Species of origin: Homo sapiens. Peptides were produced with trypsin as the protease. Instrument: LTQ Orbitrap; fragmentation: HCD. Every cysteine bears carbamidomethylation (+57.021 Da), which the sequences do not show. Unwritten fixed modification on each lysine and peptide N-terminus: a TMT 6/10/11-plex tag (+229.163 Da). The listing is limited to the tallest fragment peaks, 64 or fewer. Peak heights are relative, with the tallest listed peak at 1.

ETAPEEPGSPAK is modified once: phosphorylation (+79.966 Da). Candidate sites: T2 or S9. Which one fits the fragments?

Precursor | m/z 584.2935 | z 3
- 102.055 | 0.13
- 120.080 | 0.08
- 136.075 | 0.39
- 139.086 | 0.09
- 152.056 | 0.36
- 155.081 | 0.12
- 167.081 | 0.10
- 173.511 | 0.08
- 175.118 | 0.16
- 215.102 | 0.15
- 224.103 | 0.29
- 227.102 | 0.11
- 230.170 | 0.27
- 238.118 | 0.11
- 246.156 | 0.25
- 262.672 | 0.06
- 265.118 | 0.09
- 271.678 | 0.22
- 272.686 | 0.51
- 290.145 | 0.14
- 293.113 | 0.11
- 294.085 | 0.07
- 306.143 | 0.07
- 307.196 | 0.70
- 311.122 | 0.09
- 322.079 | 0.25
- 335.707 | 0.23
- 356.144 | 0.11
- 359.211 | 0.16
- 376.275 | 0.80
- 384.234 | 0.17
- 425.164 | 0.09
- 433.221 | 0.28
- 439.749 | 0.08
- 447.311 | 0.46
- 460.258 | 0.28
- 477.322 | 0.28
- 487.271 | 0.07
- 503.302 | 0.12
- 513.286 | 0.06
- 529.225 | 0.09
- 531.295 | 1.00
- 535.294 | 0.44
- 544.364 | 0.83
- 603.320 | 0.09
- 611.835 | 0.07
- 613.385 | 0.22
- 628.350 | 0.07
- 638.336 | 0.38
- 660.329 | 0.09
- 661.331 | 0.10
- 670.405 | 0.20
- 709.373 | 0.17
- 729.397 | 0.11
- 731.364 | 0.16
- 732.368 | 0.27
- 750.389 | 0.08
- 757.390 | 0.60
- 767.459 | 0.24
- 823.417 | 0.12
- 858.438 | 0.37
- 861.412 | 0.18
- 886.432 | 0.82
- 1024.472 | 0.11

b3 at 531.295, b5 at 757.390 and b6 at 886.432: consistent with S9, not with T2. Localized to S9: ETAPEEPGS(ph)PAK.

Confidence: very strong, 99%
Peaks accounted for: b3 531.295; y3 544.364; b6 886.432; y1 376.275; y4-H3PO4²⁺ 307.196; b5 757.390; y3²⁺ 272.686; y2 447.311; a6 858.438; b2 460.258; y6²⁺ 433.221; cleaved tag 230.170; internal PGS(ph) 322.079; y6-H3PO4 767.459; y5-H3PO4²⁺ 335.707; y4-H3PO4 613.385; y5-H3PO4 670.405; y6-H3PO4²⁺ 384.234; b1 359.211; immonium E 102.055; internal PG 155.081; a3 503.302; internal PE 227.102; a5 729.397; internal PEE 356.144; b4 628.350; b3-H2O 513.286